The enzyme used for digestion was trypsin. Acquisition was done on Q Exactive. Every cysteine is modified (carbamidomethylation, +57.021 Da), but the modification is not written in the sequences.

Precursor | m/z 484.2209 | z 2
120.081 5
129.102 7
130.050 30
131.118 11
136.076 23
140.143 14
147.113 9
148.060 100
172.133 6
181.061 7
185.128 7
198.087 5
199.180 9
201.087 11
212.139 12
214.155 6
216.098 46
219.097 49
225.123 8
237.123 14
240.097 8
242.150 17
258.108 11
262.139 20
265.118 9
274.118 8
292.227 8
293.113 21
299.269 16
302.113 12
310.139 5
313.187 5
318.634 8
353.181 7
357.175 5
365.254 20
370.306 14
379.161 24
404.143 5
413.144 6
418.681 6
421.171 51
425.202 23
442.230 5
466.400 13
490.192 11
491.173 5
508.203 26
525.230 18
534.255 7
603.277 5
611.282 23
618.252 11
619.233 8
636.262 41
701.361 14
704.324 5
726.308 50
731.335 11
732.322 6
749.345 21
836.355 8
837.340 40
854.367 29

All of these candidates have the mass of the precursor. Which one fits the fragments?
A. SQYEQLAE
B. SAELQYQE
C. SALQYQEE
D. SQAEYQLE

A fits best. Per candidate, the matched b and y ions number 7 for A, 1 for B, 1 for C and 2 for D.

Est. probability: 99%
Assigned peaks:
m/z 148.060: y1
m/z 421.171: int. QYE
m/z 219.097: y2
m/z 216.098: b2
m/z 636.262: b5
m/z 130.050: y1-H2O
m/z 508.203: b4
m/z 379.161: b3
m/z 136.076: immonium Y
m/z 749.345: b6
m/z 293.113: int. YE
m/z 242.150: int. QL
m/z 201.087: y2-H2O
m/z 618.252: b5-H2O
m/z 731.335: b6-H2O
m/z 490.192: b4-H2O
m/z 258.108: int. EQ
m/z 265.118: int. YE-CO
m/z 619.233: b5-NH3
m/z 240.097: int. EQ-H2O
m/z 185.128: int. LA
m/z 534.255: int. YEQL
m/z 214.155: int. QL-CO
m/z 732.322: b6-NH3
m/z 491.173: b4-NH3
m/z 442.230: y4-H2O
m/z 198.087: b2-H2O
m/z 313.187: int. QLA